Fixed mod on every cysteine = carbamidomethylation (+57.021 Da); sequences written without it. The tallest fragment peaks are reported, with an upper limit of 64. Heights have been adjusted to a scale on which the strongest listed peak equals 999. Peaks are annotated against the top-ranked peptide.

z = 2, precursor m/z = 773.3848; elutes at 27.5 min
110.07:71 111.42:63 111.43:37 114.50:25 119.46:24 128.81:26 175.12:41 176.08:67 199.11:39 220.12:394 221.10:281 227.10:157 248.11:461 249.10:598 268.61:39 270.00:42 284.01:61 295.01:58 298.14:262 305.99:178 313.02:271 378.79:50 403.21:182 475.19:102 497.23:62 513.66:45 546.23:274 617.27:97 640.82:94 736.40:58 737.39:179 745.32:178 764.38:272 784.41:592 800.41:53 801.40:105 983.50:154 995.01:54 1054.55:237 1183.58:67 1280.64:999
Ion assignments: y1+ +R 175.12, y3+ +PM 403.21, y7+ 784.41, y9+ +AQ 983.50, y10+ +A 1054.55, y11+ +E 1183.58, y12+ +P 1280.64, y12++ 640.82, b2-H2O+ 248.11, b2-NH3+ 249.10, b4-NH3+ 475.19, b5-NH3+ 546.23, b6-NH3+ 617.27, b7-NH3+ 745.32, prec-H2O++ 764.38, int. PE-CO 199.11, int. PE 227.10, int. PEA 298.14, H immonium 110.07
Sequence: QHPEAAQPGQVPMR (0.99)
PTMs: none | Mass error: +2.1 ppm | Intensity explained: 69% | Bond coverage: 7 of 13 | Organism: Homo sapiens | Precursor neutral mass: 1544.755 Da | Order not shown by the fragments: Q1-H2, A6-Q7, P8-V11, P12-M13

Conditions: The sample is from Homo sapiens. Peptides were generated by digestion with trypsin. Dissociation method: HCD.